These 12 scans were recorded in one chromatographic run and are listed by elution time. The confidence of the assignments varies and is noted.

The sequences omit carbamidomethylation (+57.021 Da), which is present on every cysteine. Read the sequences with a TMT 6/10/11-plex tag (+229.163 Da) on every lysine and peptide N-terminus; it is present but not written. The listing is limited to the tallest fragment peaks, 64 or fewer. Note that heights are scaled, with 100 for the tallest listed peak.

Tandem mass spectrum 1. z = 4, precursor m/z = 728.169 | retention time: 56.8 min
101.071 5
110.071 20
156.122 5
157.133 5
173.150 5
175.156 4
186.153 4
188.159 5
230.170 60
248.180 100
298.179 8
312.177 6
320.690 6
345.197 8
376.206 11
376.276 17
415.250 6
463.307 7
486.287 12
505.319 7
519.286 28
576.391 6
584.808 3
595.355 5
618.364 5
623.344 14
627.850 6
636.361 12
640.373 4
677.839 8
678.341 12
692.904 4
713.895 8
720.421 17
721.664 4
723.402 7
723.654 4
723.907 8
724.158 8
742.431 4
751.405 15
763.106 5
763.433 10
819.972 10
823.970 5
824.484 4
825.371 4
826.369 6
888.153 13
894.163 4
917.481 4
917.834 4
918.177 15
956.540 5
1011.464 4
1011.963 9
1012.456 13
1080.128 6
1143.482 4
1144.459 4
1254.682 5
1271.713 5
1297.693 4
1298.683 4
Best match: ARGQAHQPSVYVLPPSREELSK isolated at M+2, probability 75%; else something else, probability 25%
Observed mass: 2908.647 Da (M+2 peak)
Ions assigned:
101.071 5 immonium Q
110.071 20 immonium H
156.122 5 unassigned
157.133 5 unassigned
173.150 5 unassigned
175.156 4 unassigned
186.153 4 unassigned
188.159 5 unassigned
230.170 60 intact tag
248.180 100 unassigned
298.179 8 unassigned
312.177 6 unassigned
320.690 6 unassigned
345.197 8 unassigned
376.206 11 unassigned
376.276 17 y1
415.250 6 unassigned
463.307 7 y2
486.287 12 unassigned
505.319 7 unassigned
519.286 28 unassigned
576.391 6 y3
584.808 3 unassigned
595.355 5 unassigned
618.364 5 unassigned
623.344 14 unassigned
627.850 6 y9-NH3^2
636.361 12 y9^2
640.373 4 unassigned
677.839 8 unassigned
678.341 12 unassigned
692.904 4 y10^2
713.895 8 unassigned
720.421 17 unassigned
721.664 4 unassigned
723.402 7 p-NH3^4
723.654 4 p-NH3^4 iso1
723.907 8 p-NH3^4 iso2
724.158 8 p-NH3^4 iso3
742.431 4 y11^2
751.405 15 unassigned
763.106 5 unassigned
763.433 10 unassigned
819.972 10 unassigned
823.970 5 y12^2
824.484 4 unassigned
825.371 4 unassigned
826.369 6 unassigned
888.153 13 unassigned
894.163 4 unassigned
917.481 4 unassigned
917.834 4 unassigned
918.177 15 unassigned
956.540 5 y15-H2O^2
1011.464 4 unassigned
1011.963 9 unassigned
1012.456 13 unassigned
1080.128 6 unassigned
1143.482 4 unassigned
1144.459 4 unassigned
1254.682 5 y9-NH3
1271.713 5 y9
1297.693 4 unassigned
1298.683 4 unassigned

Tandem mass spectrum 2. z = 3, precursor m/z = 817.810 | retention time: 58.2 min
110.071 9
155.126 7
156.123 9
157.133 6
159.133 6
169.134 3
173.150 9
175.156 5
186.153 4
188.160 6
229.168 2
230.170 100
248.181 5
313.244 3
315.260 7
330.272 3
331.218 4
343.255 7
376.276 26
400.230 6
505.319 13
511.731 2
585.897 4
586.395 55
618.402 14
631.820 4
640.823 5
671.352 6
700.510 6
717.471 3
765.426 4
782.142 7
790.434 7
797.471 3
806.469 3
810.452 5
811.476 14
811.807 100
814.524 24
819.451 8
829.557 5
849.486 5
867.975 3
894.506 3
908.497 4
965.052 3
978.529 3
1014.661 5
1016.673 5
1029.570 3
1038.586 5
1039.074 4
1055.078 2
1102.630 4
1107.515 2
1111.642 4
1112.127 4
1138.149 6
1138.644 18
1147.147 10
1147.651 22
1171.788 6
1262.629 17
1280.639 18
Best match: none found
Observed mass: 2450.408 Da

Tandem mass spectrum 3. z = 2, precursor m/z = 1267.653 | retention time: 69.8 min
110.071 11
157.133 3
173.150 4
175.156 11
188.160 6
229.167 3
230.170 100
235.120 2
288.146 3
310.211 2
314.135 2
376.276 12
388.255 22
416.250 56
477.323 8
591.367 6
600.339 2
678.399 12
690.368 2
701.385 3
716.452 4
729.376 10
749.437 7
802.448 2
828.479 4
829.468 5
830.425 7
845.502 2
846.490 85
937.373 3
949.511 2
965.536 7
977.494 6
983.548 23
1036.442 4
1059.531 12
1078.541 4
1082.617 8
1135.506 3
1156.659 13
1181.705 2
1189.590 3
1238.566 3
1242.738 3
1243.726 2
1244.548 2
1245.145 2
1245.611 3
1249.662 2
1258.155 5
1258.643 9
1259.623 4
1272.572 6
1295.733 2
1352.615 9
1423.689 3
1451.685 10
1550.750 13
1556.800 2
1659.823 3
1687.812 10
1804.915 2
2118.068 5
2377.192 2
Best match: WPSETFTCNVVHPASNTK isolated at M+1, probability 99%
Molecular formula: C107[13C]8H175N27[15N]2O33S
Monoisotopic mass: 2532.2837 Da
Matched intensity: 83%
Cleavages seen: 16 of 17
Observed mass: 2533.291 Da (M+1 peak)
Order not shown by the fragments: P2-S3
Ions assigned:
110.071 11 immonium H
157.133 3 unassigned
173.150 4 unassigned
175.156 11 unassigned
188.160 6 unassigned
229.167 3 unassigned
230.170 100 intact tag
235.120 2 internal HP
288.146 3 unassigned
310.211 2 unassigned
314.135 2 internal PSE
376.276 12 y1
388.255 22 a1
416.250 56 b1
477.323 8 y2
591.367 6 y3
600.339 2 b3
678.399 12 y4
690.368 2 unassigned
701.385 3 a4
716.452 4 unassigned
729.376 10 b4
749.437 7 y5
802.448 2 unassigned
828.479 4 y6-H2O
829.468 5 y6-NH3
830.425 7 b5
845.502 2 unassigned
846.490 85 y6
937.373 3 unassigned
949.511 2 unassigned
965.536 7 y7-H2O
977.494 6 b6
983.548 23 y7
1036.442 4 unassigned
1059.531 12 y17^2
1078.541 4 b7
1082.617 8 y8
1135.506 3 unassigned
1156.659 13 unassigned
1181.705 2 unassigned
1189.590 3 unassigned
1238.566 3 b8
1242.738 3 unassigned
1243.726 2 unassigned
1244.548 2 unassigned
1245.145 2 unassigned
1245.611 3 unassigned
1249.662 2 unassigned
1258.155 5 p-H2O^2
1258.643 9 p-NH3^2
1259.623 4 unassigned
1272.572 6 unassigned
1295.733 2 y10
1352.615 9 b9
1423.689 3 a10
1451.685 10 b10
1550.750 13 b11
1556.800 2 y12
1659.823 3 a12
1687.812 10 b12
1804.915 2 y14
2118.068 5 y17
2377.192 2 unassigned

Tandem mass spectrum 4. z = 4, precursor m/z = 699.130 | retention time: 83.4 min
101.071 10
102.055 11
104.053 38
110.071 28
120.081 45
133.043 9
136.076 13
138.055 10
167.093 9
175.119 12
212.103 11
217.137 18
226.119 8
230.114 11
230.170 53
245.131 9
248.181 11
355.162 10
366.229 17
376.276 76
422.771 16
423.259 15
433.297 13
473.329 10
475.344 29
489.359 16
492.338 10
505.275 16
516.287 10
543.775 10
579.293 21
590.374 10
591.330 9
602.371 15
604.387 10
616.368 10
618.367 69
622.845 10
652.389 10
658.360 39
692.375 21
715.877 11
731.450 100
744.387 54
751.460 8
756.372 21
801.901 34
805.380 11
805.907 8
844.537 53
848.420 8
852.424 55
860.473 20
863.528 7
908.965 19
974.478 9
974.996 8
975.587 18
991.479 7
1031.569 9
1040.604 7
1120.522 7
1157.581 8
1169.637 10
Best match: STSIIIMLTDGDANVGESRPEK isolated at M+2, probability 99%
Molecular formula: C113[13C]8H205N29[15N]2O41S
Monoisotopic mass: 2790.4839 Da
Matched intensity: 56%
Cleavages seen: 14 of 21
Observed mass: 2792.491 Da (M+2 peak)
Order not shown by the fragments: S1-I4, N14-V15, G16-E17, S18-R19, P20-E21
Ions assigned:
101.071 10 unassigned
102.055 11 immonium E
104.053 38 immonium M
110.071 28 unassigned
120.081 45 unassigned
133.043 9 unassigned
136.076 13 unassigned
138.055 10 unassigned
167.093 9 unassigned
175.119 12 unassigned
212.103 11 unassigned
217.137 18 internal IM-CO
226.119 8 unassigned
230.114 11 unassigned
230.170 53 intact tag
245.131 9 internal IM
248.181 11 unassigned
355.162 10 unassigned
366.229 17 unassigned
376.276 76 y1
422.771 16 unassigned
423.259 15 y5^2
433.297 13 unassigned
473.329 10 unassigned
475.344 29 unassigned
489.359 16 unassigned
492.338 10 unassigned
505.275 16 unassigned
516.287 10 y7^2
543.775 10 unassigned
579.293 21 unassigned
590.374 10 a4
591.330 9 unassigned
602.371 15 y3
604.387 10 unassigned
616.368 10 unassigned
618.367 69 b4
622.845 10 y9^2
652.389 10 unassigned
658.360 39 y10^2
692.375 21 unassigned
715.877 11 y11^2
731.450 100 b5
744.387 54 y12^2
751.460 8 unassigned
756.372 21 unassigned
801.901 34 y13^2
805.380 11 unassigned
805.907 8 unassigned
844.537 53 b6
848.420 8 unassigned
852.424 55 y14^2
860.473 20 unassigned
863.528 7 unassigned
908.965 19 y15^2
974.478 9 y16^2
974.996 8 unassigned
975.587 18 unassigned
991.479 7 unassigned
1031.569 9 y7
1040.604 7 unassigned
1120.522 7 unassigned
1157.581 8 unassigned
1169.637 10 unassigned

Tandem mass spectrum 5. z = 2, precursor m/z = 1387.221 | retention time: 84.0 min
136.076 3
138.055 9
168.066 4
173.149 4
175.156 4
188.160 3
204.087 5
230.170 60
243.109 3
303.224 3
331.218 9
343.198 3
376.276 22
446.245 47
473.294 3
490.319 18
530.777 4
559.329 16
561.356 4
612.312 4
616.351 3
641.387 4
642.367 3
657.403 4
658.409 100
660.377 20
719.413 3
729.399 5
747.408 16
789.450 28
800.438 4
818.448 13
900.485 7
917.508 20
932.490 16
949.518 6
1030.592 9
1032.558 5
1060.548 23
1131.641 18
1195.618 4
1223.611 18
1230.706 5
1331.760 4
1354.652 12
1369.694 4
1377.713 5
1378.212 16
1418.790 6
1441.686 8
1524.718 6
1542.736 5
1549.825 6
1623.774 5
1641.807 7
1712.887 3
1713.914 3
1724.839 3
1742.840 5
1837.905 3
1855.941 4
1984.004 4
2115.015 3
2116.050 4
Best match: TDLTSANQYMSTVTIQMPANK isolated at M+1, probability 99%
Molecular formula: C113[13C]8H200N28[15N]2O39S2
Monoisotopic mass: 2771.4239 Da
Matched intensity: 90%
Cleavages seen: 20 of 20
Observed mass: 2772.427 Da (M+1 peak)
Order not shown by the fragments: none
Ions assigned:
136.076 3 immonium Y
138.055 9 unassigned
168.066 4 unassigned
173.149 4 unassigned
175.156 4 unassigned
188.160 3 unassigned
204.087 5 unassigned
230.170 60 intact tag
243.109 3 internal NQ
303.224 3 a1
331.218 9 b1
343.198 3 internal TIQ
376.276 22 y1
446.245 47 b2
473.294 3 y2-NH3
490.319 18 y2
530.777 4 unassigned
559.329 16 b3
561.356 4 y3
612.312 4 unassigned
616.351 3 unassigned
641.387 4 y4-NH3
642.367 3 b4-H2O
657.403 4 unassigned
658.409 100 y4
660.377 20 b4
719.413 3 a5
729.399 5 b5-H2O
747.408 16 b5
789.450 28 y5
800.438 4 b6-H2O
818.448 13 b6
900.485 7 y6-NH3
917.508 20 y6
932.490 16 b7
949.518 6 unassigned
1030.592 9 y7
1032.558 5 a8
1060.548 23 b8
1131.641 18 y8
1195.618 4 a9
1223.611 18 b9
1230.706 5 y9
1331.760 4 y10
1354.652 12 b10
1369.694 4 unassigned
1377.713 5 p-H2O^2
1378.212 16 p-NH3^2
1418.790 6 y11
1441.686 8 b11
1524.718 6 b12-H2O
1542.736 5 b12
1549.825 6 y12
1623.774 5 unassigned
1641.807 7 b13
1712.887 3 y13
1713.914 3 unassigned
1724.839 3 b14-H2O
1742.840 5 b14
1837.905 3 unassigned
1855.941 4 b15
1984.004 4 b16
2115.015 3 b17
2116.050 4 unassigned

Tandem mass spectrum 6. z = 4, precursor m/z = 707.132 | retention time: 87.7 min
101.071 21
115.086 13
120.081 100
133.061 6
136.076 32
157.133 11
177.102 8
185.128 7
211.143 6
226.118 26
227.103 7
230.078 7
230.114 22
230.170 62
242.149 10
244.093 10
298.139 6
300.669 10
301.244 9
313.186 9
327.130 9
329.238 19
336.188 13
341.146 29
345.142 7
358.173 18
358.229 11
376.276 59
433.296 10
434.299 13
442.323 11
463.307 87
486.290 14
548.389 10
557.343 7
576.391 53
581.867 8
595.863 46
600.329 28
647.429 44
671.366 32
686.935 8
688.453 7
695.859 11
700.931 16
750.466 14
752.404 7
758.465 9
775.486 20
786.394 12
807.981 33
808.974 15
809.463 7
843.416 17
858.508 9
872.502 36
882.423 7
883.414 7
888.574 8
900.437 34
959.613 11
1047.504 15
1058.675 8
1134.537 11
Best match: QQNAN[+0.9840]GGFSSTQDTVVALQALSK isolated at M+2, probability 90%
Molecular formula: C115[13C]8H201N31[15N]2O42
Monoisotopic mass: 2822.4816 Da
Matched intensity: 62%
Cleavages seen: 17 of 22
Observed mass: 2824.499 Da (M+2 peak)
Order not shown by the fragments: S10-V15
Ions assigned:
101.071 21 immonium Q
115.086 13 unassigned
120.081 100 immonium F
133.061 6 unassigned
136.076 32 unassigned
157.133 11 internal AL-CO
177.102 8 unassigned
185.128 7 internal AL
211.143 6 unassigned
226.118 26 unassigned
227.103 7 unassigned
230.078 7 internal N[+0.9840]GG
230.114 22 internal TQ
230.170 62 intact tag
242.149 10 internal LQ
244.093 10 internal QD
298.139 6 unassigned
300.669 10 unassigned
301.244 9 unassigned
313.186 9 internal ALQ
327.130 9 internal TQD-H2O
329.238 19 unassigned
336.188 13 unassigned
341.146 29 unassigned
345.142 7 internal TQD
358.173 18 unassigned
358.229 11 b1
376.276 59 y1
433.296 10 unassigned
434.299 13 unassigned
442.323 11 unassigned
463.307 87 y2
486.290 14 b2
548.389 10 unassigned
557.343 7 unassigned
576.391 53 y3
581.867 8 unassigned
595.863 46 unassigned
600.329 28 b3
647.429 44 y4
671.366 32 b4
686.935 8 unassigned
688.453 7 unassigned
695.859 11 unassigned
700.931 16 unassigned
750.466 14 unassigned
752.404 7 unassigned
758.465 9 y5-NH3
775.486 20 y5
786.394 12 b5
807.981 33 unassigned
808.974 15 unassigned
809.463 7 unassigned
843.416 17 b6
858.508 9 unassigned
872.502 36 unassigned
882.423 7 b7-H2O
883.414 7 b7-NH3
888.574 8 y6
900.437 34 b7
959.613 11 y7
1047.504 15 b8
1058.675 8 y8
1134.537 11 b9

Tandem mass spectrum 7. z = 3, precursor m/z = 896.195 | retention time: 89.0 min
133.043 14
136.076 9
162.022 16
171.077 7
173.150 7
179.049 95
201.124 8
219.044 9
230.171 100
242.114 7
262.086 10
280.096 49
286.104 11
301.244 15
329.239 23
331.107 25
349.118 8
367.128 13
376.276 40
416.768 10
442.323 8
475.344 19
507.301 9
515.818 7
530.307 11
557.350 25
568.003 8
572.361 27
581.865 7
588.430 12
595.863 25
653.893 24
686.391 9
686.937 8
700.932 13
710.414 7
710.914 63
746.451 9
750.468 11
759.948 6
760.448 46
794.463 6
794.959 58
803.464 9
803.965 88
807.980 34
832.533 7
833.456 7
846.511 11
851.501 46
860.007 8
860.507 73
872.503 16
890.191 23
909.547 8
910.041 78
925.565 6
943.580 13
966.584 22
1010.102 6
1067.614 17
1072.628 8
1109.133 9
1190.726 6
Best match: VLDEFKPLVDEP[+15.9949]QNLVK, probability 70%; else something else, probability 30%
Observed mass: 2685.563 Da
Ions assigned:
133.043 14 unassigned
136.076 9 unassigned
162.022 16 unassigned
171.077 7 unassigned
173.150 7 unassigned
179.049 95 unassigned
201.124 8 unassigned
219.044 9 unassigned
230.171 100 intact tag
242.114 7 unassigned
262.086 10 unassigned
280.096 49 unassigned
286.104 11 unassigned
301.244 15 a1
329.239 23 b1
331.107 25 unassigned
349.118 8 unassigned
367.128 13 unassigned
376.276 40 y1
416.768 10 unassigned
442.323 8 b2
475.344 19 y2
507.301 9 unassigned
515.818 7 unassigned
530.307 11 unassigned
557.350 25 b3
568.003 8 unassigned
572.361 27 unassigned
581.865 7 unassigned
588.430 12 y3
595.863 25 b6^2
653.893 24 unassigned
686.391 9 b4
686.937 8 unassigned
700.932 13 b8^2
710.414 7 unassigned
710.914 63 unassigned
746.451 9 unassigned
750.468 11 b9^2
759.948 6 unassigned
760.448 46 unassigned
794.463 6 unassigned
794.959 58 unassigned
803.464 9 unassigned
803.965 88 unassigned
807.980 34 b10^2
832.533 7 unassigned
833.456 7 b5
846.511 11 unassigned
851.501 46 unassigned
860.007 8 unassigned
860.507 73 unassigned
872.503 16 b11^2
890.191 23 p-H2O^3
909.547 8 unassigned
910.041 78 unassigned
925.565 6 unassigned
943.580 13 y6
966.584 22 unassigned
1010.102 6 unassigned
1067.614 17 unassigned
1072.628 8 y7
1109.133 9 unassigned
1190.726 6 b6

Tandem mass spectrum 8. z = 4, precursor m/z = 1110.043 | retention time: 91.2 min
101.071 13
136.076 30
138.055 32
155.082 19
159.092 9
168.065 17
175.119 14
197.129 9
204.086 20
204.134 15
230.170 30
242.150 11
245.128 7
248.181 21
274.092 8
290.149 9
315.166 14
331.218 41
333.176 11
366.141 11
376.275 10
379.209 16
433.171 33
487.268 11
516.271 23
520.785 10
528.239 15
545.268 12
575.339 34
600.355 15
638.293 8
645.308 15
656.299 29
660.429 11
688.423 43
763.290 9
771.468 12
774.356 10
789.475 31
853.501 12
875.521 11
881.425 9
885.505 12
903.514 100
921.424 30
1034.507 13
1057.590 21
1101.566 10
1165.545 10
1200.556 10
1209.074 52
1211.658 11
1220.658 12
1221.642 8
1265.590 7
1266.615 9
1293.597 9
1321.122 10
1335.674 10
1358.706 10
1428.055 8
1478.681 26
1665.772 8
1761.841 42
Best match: TPFITNPGYDTGN[+0.9840]GIQLPGTSGQQPSVGQQMIFEEHGFR isolated at M+1, probability 85%; else something else, probability 15%
Molecular formula: C193[13C]4H296N51[15N]O63S
Monoisotopic mass: 4435.1382 Da
Matched intensity: 70%
Cleavages seen: 22 of 38
Observed mass: 4436.143 Da (M+1 peak)
Order not shown by the fragments: P2-F3, P7-G8, T11-G14, I15-Q16, P18-Q24, P25-V27, G28-Q29, G37-F38
Ions assigned:
101.071 13 immonium Q
136.076 30 immonium Y
138.055 32 unassigned
155.082 19 internal PG
159.092 9 unassigned
168.065 17 unassigned
175.119 14 y1
197.129 9 unassigned
204.086 20 unassigned
204.134 15 unassigned
230.170 30 intact tag
242.150 11 internal IQ
245.128 7 internal PF
248.181 21 unassigned
274.092 8 unassigned
290.149 9 unassigned
315.166 14 unassigned
331.218 41 b1
333.176 11 unassigned
366.141 11 unassigned
376.275 10 unassigned
379.209 16 y3
433.171 33 internal PGYD
487.268 11 unassigned
516.271 23 y4
520.785 10 unassigned
528.239 15 internal PGTSGQ
545.268 12 unassigned
575.339 34 b3
600.355 15 unassigned
638.293 8 y10-H2O^2
645.308 15 y5
656.299 29 unassigned
660.429 11 a4
688.423 43 b4
763.290 9 unassigned
771.468 12 b5-H2O
774.356 10 y6
789.475 31 b5
853.501 12 unassigned
875.521 11 a6
881.425 9 y15^2
885.505 12 b6-H2O
903.514 100 b6
921.424 30 y7
1034.507 13 y8
1057.590 21 b8
1101.566 10 unassigned
1165.545 10 y9
1200.556 10 y22-NH3^2
1209.074 52 y22^2
1211.658 11 unassigned
1220.658 12 b9
1221.642 8 unassigned
1265.590 7 y23^2
1266.615 9 unassigned
1293.597 9 y10
1321.122 10 y24-NH3^2
1335.674 10 b10
1358.706 10 unassigned
1428.055 8 unassigned
1478.681 26 y12
1665.772 8 b14
1761.841 42 y15

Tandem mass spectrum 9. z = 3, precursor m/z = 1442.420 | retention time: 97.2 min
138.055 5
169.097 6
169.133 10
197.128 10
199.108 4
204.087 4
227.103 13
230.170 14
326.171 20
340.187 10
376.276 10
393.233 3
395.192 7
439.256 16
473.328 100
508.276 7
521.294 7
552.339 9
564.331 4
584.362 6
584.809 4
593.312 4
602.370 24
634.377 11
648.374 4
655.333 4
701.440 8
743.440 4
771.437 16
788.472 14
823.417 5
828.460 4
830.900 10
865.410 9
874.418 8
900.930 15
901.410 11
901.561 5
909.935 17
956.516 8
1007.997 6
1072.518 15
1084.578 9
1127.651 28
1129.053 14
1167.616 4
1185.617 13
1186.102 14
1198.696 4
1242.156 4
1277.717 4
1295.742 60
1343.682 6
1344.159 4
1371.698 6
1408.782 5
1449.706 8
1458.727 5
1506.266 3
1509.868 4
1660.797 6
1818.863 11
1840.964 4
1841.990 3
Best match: YQLHGQQTWSSDSAPVELLLSDETLPAPELSVEPK isolated at M+2, probability 99%
Molecular formula: C188[13C]8H306N44[15N]2O63
Monoisotopic mass: 4322.2364 Da
Matched intensity: 89%
Cleavages seen: 27 of 34
Observed mass: 4324.238 Da (M+2 peak)
Order not shown by the fragments: S11-D12, P15-V16, S21-E23, T24-L25, P28-E29
Ions assigned:
138.055 5 unassigned
169.097 6 internal AP
169.133 10 internal PV-CO
197.128 10 internal PV
199.108 4 internal PE-CO
204.087 4 unassigned
227.103 13 internal PE
230.170 14 intact tag
326.171 20 internal PVE
340.187 10 internal PEL
376.276 10 y1
393.233 3 b1
395.192 7 internal PAPE
439.256 16 internal PVEL
473.328 100 y2
508.276 7 internal PAPEL
521.294 7 b2
552.339 9 internal PVELL
564.331 4 y8^2
584.362 6 y3-H2O
584.809 4 unassigned
593.312 4 b8^2
602.370 24 y3
634.377 11 b3
648.374 4 y10^2
655.333 4 internal PELSVE
701.440 8 y4
743.440 4 a4
771.437 16 b4
788.472 14 y5
823.417 5 unassigned
828.460 4 b5
830.900 10 b12^2
865.410 9 b13-H2O^2
874.418 8 b13^2
900.930 15 b14-H2O^2
901.410 11 unassigned
901.561 5 y6
909.935 17 b14^2
956.516 8 b6
1007.997 6 b16^2
1072.518 15 b17^2
1084.578 9 b7
1127.651 28 y8
1129.053 14 b18^2
1167.616 4 b8-H2O
1185.617 13 b8
1186.102 14 unassigned
1198.696 4 y9
1242.156 4 unassigned
1277.717 4 unassigned
1295.742 60 y10
1343.682 6 unassigned
1344.159 4 unassigned
1371.698 6 b9
1408.782 5 unassigned
1449.706 8 b24-NH3^2
1458.727 5 b10
1506.266 3 unassigned
1509.868 4 y12
1660.797 6 b12
1818.863 11 b14
1840.964 4 y15
1841.990 3 unassigned

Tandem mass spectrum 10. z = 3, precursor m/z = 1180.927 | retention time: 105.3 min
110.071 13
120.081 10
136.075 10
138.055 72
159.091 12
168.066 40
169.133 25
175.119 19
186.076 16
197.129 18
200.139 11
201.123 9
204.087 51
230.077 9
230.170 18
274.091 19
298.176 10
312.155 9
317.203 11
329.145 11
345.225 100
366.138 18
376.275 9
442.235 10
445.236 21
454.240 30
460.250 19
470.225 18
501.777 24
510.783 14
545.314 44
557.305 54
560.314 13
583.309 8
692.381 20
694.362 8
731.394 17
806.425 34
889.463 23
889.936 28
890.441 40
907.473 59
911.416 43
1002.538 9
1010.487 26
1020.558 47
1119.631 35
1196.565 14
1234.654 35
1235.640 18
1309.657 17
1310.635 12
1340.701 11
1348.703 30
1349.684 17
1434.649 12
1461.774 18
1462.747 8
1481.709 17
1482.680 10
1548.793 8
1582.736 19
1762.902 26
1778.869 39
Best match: SLDFNTLVDNISVDPVTGDLWVGCHPN[+0.9840]GIR, probability 99%
Molecular formula: C153[13C]4H243N40[15N]O50S
Monoisotopic mass: 3539.7558 Da
Matched intensity: 68%
Cleavages seen: 22 of 29
Observed mass: 3539.759 Da
Order not shown by the fragments: L2-D3, S12-D14, P15-V16, G18-D19, G23-C24, G28-I29
Ions assigned:
110.071 13 immonium H
120.081 10 immonium F
136.075 10 unassigned
138.055 72 unassigned
159.091 12 immonium W
168.066 40 unassigned
169.133 25 internal PV-CO
175.119 19 y1
186.076 16 unassigned
197.129 18 internal PV
200.139 11 unassigned
201.123 9 internal IS
204.087 51 unassigned
230.077 9 internal DN
230.170 18 intact tag
274.091 19 unassigned
298.176 10 internal PVT
312.155 9 internal VDP
317.203 11 b1
329.145 11 internal VDN
345.225 100 y3
366.138 18 unassigned
376.275 9 unassigned
442.235 10 unassigned
445.236 21 unassigned
454.240 30 unassigned
460.250 19 y4
470.225 18 internal PVTGD
501.777 24 unassigned
510.783 14 unassigned
545.314 44 b3
557.305 54 y5
560.314 13 unassigned
583.309 8 internal PVTGDL
692.381 20 b4
694.362 8 y6
731.394 17 unassigned
806.425 34 b5
889.463 23 b6-H2O
889.936 28 y16^2
890.441 40 b6-NH3
907.473 59 b6
911.416 43 y8
1002.538 9 b7-H2O
1010.487 26 y9
1020.558 47 b7
1119.631 35 b8
1196.565 14 y10
1234.654 35 b9
1235.640 18 unassigned
1309.657 17 y11
1310.635 12 unassigned
1340.701 11 unassigned
1348.703 30 b10
1349.684 17 unassigned
1434.649 12 unassigned
1461.774 18 b11
1462.747 8 unassigned
1481.709 17 y13
1482.680 10 unassigned
1548.793 8 unassigned
1582.736 19 y14
1762.902 26 b14
1778.869 39 y16

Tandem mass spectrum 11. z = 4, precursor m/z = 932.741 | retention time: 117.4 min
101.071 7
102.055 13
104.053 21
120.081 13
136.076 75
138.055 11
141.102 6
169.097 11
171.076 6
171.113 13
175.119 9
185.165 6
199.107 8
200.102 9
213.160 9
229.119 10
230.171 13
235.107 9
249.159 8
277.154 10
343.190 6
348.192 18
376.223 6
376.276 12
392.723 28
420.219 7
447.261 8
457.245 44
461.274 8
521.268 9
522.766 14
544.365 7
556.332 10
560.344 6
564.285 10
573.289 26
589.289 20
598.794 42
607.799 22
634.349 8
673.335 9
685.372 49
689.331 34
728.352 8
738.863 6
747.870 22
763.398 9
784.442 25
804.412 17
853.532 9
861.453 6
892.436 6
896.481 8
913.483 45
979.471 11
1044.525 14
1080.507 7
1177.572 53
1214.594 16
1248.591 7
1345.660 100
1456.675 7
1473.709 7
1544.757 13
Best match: APSAEVEMTSYVLLAYLVAQP[+15.9949]APTSEELTSASR isolated at M+1, probability 75%; else APSAEVEM[+15.9949]TSYVLLAYLVAQPAPTSEELTSASR isolated at M+1, probability 10%
The peaks do not settle the modification site.
Observed mass: 3726.935 Da (M+1 peak)
Ions assigned (best match):
101.071 7 immonium Q
102.055 13 immonium E
104.053 21 immonium M
120.081 13 unassigned
136.076 75 immonium Y
138.055 11 unassigned
141.102 6 unassigned
169.097 11 unassigned
171.076 6 unassigned
171.113 13 unassigned
175.119 9 y1
185.165 6 unassigned
199.107 8 unassigned
200.102 9 unassigned
213.160 9 unassigned
229.119 10 unassigned
230.171 13 intact tag
235.107 9 unassigned
249.159 8 unassigned
277.154 10 unassigned
343.190 6 unassigned
348.192 18 internal LAY
376.223 6 internal YVL
376.276 12 unassigned
392.723 28 unassigned
420.219 7 y4
447.261 8 internal AYLV
457.245 44 unassigned
461.274 8 internal LLAY
521.268 9 y5
522.766 14 unassigned
544.365 7 unassigned
556.332 10 b4
560.344 6 unassigned
564.285 10 unassigned
573.289 26 unassigned
589.289 20 y11^2
598.794 42 unassigned
607.799 22 unassigned
634.349 8 y6
673.335 9 unassigned
685.372 49 b5
689.331 34 unassigned
728.352 8 unassigned
738.863 6 unassigned
747.870 22 unassigned
763.398 9 y7
784.442 25 b6
804.412 17 unassigned
853.532 9 unassigned
861.453 6 unassigned
892.436 6 y8
896.481 8 unassigned
913.483 45 b7
979.471 11 y9
1044.525 14 b8
1080.507 7 y10
1177.572 53 y11
1214.594 16 b10-H2O
1248.591 7 unassigned
1345.660 100 unassigned
1456.675 7 unassigned
1473.709 7 unassigned
1544.757 13 unassigned

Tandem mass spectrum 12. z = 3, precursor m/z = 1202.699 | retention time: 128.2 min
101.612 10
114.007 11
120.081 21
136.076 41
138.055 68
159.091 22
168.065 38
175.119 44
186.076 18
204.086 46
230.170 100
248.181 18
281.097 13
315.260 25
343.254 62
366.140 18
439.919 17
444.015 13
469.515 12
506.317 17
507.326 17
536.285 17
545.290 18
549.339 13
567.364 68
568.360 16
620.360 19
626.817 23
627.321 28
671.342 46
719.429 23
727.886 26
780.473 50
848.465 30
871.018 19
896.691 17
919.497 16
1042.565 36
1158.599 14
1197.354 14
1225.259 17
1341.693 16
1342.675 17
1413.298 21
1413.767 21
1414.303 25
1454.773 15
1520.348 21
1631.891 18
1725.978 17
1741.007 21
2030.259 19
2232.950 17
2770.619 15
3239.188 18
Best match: LYNVEATSYALLALLLLKDFDNVPPVVR isolated at M+1, probability 90%
Molecular formula: C164[13C]8H276N36[15N]2O45
Monoisotopic mass: 3604.0686 Da
Matched intensity: 48%
Cleavages seen: 13 of 27
Observed mass: 3605.075 Da (M+1 peak)
Order not shown by the fragments: T7-A10, L12-L15, L16-D19, F20-D21, N22-V23, P24-V27
Ions assigned:
101.612 10 unassigned
114.007 11 unassigned
120.081 21 immonium F
136.076 41 immonium Y
138.055 68 unassigned
159.091 22 unassigned
168.065 38 unassigned
175.119 44 y1
186.076 18 unassigned
204.086 46 unassigned
230.170 100 intact tag
248.181 18 unassigned
281.097 13 unassigned
315.260 25 a1
343.254 62 b1
366.140 18 unassigned
439.919 17 unassigned
444.015 13 unassigned
469.515 12 unassigned
506.317 17 b2
507.326 17 b2 iso1
536.285 17 unassigned
545.290 18 unassigned
549.339 13 unassigned
567.364 68 y5
568.360 16 unassigned
620.360 19 b3
626.817 23 unassigned
627.321 28 unassigned
671.342 46 unassigned
719.429 23 b4
727.886 26 unassigned
780.473 50 y7
848.465 30 b5
871.018 19 y13^2
896.691 17 unassigned
919.497 16 b6
1042.565 36 y9
1158.599 14 unassigned
1197.354 14 unassigned
1225.259 17 unassigned
1341.693 16 b10
1342.675 17 unassigned
1413.298 21 b21^2
1413.767 21 unassigned
1414.303 25 unassigned
1454.773 15 b11
1520.348 21 unassigned
1631.891 18 y27^2
1725.978 17 unassigned
1741.007 21 y13
2030.259 19 unassigned
2232.950 17 unassigned
2770.619 15 unassigned
3239.188 18 unassigned

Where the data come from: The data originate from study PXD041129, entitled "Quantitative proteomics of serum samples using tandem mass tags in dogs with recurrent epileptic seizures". Sampled organism(s): Canis lupus. Proteins were subjected to digestion with trypsin. Mass spectrometer used: Q Exactive.